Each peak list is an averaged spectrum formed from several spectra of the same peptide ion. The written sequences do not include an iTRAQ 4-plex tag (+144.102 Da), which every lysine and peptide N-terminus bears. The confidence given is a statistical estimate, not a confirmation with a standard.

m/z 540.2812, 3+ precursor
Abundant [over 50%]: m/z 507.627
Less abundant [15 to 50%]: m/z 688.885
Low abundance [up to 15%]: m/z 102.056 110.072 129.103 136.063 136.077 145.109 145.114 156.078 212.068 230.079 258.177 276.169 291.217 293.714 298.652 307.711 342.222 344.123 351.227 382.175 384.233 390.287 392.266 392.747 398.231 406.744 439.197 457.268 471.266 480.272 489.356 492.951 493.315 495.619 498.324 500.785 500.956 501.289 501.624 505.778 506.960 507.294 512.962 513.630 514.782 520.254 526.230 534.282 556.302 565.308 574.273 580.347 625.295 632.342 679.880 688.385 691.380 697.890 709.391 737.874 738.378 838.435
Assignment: ITRVS[Phospho]EESTTK - 0.99
Elemental formula: C59[13C]6H116N17[15N]2O26P
Explained intensity: 58%
Bond coverage: 8 of 10
Order not fixed by the main ion series: I1-R3
Assigned peaks: 291.217 [y1 +K] | 392.266 [y2 +T] | 493.315 [y3 +T] | 580.347 [y4 +S] | 709.391 [y5 +E] | 838.435 [y6 +E] | 258.177 [b3^2 +ITR] | 307.711 [b4^2 +V] | 520.254 [b7^2 +S[Phospho]EE] | 691.380 [y5-H2O] | 632.342 [y10-H3PO4^2] | 498.324 [b3-NH3] | 342.222 [b5-H3PO4^2] | 406.744 [b6-H3PO4^2] | 471.266 [b7-H3PO4^2] | 514.782 [b8-H3PO4^2] | 565.308 [b9-H3PO4^2] | 507.627 [precursor-H3PO4^3] | 534.282 [precursor-H2O^3] | 102.056 [imm. E] | 145.109 [intact tag]

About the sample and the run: The sample was sourced from Plasmodium falciparum. Fragmentation used: HCD.